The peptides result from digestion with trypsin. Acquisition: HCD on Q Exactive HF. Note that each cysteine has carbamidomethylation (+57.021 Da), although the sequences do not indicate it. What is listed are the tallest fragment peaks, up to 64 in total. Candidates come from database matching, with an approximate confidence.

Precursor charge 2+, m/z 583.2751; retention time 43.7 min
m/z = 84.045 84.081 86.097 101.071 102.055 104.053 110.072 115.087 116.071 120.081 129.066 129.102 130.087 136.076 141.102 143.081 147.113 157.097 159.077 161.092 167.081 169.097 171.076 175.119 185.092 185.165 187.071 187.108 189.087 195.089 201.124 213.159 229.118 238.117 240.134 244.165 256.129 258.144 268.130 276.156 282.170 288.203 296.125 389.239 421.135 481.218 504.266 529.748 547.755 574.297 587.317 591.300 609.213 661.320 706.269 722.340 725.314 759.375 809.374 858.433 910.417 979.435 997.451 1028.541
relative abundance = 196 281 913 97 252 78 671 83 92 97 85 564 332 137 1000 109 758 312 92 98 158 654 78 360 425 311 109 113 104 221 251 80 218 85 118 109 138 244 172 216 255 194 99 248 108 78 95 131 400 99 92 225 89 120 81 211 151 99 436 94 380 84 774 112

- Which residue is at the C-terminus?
  Lysine (K).

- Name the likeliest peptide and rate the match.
  APSTSMSDIEK
ID confidence: 99%

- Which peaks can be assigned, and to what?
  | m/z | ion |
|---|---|
| 84.045 | Imm-E-H2O |
| 84.081 | Imm-K-NH3 |
| 86.097 | Imm-L/I |
| 102.055 | Imm-E |
| 104.053 | Imm-M |
| 129.102 | y1-H2O |
| 130.087 | y1-NH3 |
| 141.102 | a2 |
| 147.113 | y1 |
| 157.097 | int(PS-CO) |
| 161.092 | int(ST-CO) |
| 167.081 | int(PS-H2O) |
| 169.097 | b2 |
| 171.076 | int(ST-H2O) |
| 185.092 | int(PS) |
| 189.087 | int(ST) |
| 201.124 | int(DI-CO) |
| 229.118 | int(DI) |
| 238.117 | b3-H2O |
| 256.129 | b3 |
| 258.144 | y2-H2O |
| 276.156 | y2 |
| 389.239 | y3 |
| 504.266 | y4 |
| 547.755 | y10++ |
| 591.300 | y5 |
| 722.340 | y6 |
| 809.374 | y7 |
| 910.417 | y8 |
| 979.435 | y9-H2O |
| 997.451 | y9 |